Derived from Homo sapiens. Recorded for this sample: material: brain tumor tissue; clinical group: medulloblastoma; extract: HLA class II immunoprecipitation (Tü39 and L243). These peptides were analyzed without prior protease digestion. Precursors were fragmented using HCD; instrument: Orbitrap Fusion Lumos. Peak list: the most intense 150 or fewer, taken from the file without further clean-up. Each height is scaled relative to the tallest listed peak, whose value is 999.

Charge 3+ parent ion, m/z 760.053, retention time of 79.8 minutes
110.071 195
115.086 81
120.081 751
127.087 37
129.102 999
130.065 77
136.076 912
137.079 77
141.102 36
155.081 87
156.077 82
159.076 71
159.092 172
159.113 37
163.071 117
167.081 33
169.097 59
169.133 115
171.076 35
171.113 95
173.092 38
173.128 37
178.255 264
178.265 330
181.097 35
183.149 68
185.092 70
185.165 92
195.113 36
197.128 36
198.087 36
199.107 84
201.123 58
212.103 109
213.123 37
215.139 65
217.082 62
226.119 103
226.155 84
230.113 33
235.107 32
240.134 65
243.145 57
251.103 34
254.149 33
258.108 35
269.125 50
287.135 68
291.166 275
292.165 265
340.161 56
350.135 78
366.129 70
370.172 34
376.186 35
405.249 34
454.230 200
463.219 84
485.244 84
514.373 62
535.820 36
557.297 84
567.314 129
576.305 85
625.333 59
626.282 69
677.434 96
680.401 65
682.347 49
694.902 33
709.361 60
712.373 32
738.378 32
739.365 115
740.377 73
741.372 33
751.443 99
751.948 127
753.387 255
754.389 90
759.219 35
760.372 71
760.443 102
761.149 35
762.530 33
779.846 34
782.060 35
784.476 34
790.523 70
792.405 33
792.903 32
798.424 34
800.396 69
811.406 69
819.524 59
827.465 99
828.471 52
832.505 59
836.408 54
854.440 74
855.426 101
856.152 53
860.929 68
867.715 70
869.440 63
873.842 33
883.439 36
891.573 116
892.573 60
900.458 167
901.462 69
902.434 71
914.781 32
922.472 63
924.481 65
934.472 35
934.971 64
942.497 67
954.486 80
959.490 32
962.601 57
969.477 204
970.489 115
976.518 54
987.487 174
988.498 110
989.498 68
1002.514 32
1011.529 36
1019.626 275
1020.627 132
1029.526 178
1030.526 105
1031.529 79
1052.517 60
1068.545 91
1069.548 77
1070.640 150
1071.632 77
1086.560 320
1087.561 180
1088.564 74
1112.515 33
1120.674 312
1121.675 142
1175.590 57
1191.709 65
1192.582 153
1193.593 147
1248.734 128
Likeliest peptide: KNGPVEGAFSVYSDFLLYKSG
Confidence in the match: very high
Mods: none
Chemical formula: C106H156N24O32
Share of listed intensity explained: 41%
Protein: Cathepsin B (CTSB, P07858)
Position in protein: 245-265
Precursor neutral mass: 2277.137 Da
Residues whose order the peaks leave open: K1-N2, G3-E6, S20-G21
Peak assignments:
120.08,immonium F
136.08,immonium Y
137.08,immonium Y 13C
163.07,y2
226.12,b2-NH3
240.13,b5-NH3 2+
243.15,b2
254.15,GPV internal
258.11,EGA internal
269.13,NGP internal
291.17,y3
350.14,SDF internal
366.13,YSD internal
376.19,DFL internal
405.25,LYK internal
454.23,y4
463.22,SDFL internal
485.24,b10-H2O 2+
567.31,y5
625.33,b6
680.40,y6
682.35,b7
753.39,b8
754.39,b8 13C
827.47,y7
828.47,y7 13C
883.44,b9-NH3
900.46,b9
901.46,b9 13C
924.48,y8-H2O
942.50,y8
959.49,a10
969.48,b10-H2O
987.49,b10
988.50,b10 13C
989.50,b10 13C2
1029.53,y9
1030.53,y9 13C
1031.53,y9 13C2
1068.55,b11-H2O
1069.55,b11-H2O 13C
1086.56,b11
1087.56,b11 13C
1088.56,b11 13C2
1192.58,y10
1193.59,y10 13C